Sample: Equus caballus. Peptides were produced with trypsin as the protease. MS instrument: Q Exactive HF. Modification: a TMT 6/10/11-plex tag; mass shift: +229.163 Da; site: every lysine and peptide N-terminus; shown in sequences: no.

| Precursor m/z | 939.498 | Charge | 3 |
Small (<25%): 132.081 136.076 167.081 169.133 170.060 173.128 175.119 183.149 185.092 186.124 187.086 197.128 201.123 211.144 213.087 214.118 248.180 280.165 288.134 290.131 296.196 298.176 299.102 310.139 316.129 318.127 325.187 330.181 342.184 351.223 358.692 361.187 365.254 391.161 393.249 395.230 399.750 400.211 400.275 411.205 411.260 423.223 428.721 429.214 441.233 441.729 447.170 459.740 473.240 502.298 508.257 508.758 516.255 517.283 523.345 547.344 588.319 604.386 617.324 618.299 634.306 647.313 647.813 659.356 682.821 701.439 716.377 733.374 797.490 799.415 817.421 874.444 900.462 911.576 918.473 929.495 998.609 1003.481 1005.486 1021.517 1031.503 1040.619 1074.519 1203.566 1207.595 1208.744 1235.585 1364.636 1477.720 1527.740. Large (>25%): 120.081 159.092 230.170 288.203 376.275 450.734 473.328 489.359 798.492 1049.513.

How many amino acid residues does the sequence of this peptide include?
Peptide length = 22 residues.

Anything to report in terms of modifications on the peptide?
Nope.

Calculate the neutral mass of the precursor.
From (m/z − 1.00728) × 3 we get 2815.472 Da.

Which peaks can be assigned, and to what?
159.092 [W immonium], 173.128 [IS-CO internal], 183.149 [PI-CO internal], 185.092 [PD-CO internal], 201.123 [IS internal], 211.144 [PI internal], 213.087 [PD internal], 230.170 [tag ion], 280.165 [PIS-H2O internal], 288.134 [WE-CO internal], 290.131 [MW-CO internal], 298.176 [PIS internal], 310.139 [PPD internal], 316.129 [WE internal], 318.127 [MW internal], 342.184 [IMP internal], 351.223 [y4^2], 376.275 [y1], 395.230 [SLPP internal], 399.750 [y5^2], 411.205 [WEI-H2O internal], 411.260 [PISL internal], 423.223 [LPPD internal], 429.214 [WEI internal], 447.170 [MWE internal], 489.359 [y2], 517.283 [b3], 547.344 [y8-H2O^2], 588.319 [b4], 604.386 [y3], 659.356 [b5], 701.439 [y4], 716.377 [b6], 798.492 [y5], 799.415 [b7-H2O], 817.421 [b7], 900.462 [b8-H2O], 911.576 [y6], 918.473 [b8], 998.609 [y7], 1021.517 [a9], 1031.503 [b9-H2O], 1049.513 [b9], 1207.595 [a10], 1208.744 [y9], 1235.585 [b10], 1364.636 [b11], 1477.720 [b12]

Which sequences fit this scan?
1. GTEAAGTTMWEIMPISLPPDLK - near certain, 99%